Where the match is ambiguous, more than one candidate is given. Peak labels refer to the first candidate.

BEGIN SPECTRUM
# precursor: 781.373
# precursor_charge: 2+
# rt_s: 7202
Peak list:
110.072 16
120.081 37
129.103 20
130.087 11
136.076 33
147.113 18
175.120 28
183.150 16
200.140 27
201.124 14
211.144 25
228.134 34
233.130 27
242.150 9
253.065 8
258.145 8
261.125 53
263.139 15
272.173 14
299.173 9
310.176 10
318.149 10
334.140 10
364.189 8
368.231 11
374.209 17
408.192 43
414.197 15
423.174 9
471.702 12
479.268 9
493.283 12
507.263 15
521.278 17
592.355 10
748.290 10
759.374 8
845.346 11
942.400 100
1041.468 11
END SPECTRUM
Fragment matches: no ion series assigned
Best candidate: no confident match
Measured neutral mass: 1560.731 Da

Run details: Species listed for the study: Caenorhabditis elegans and Homo sapiens. The protease here was trypsin. Instrument: Q Exactive HF (fragmentation by HCD).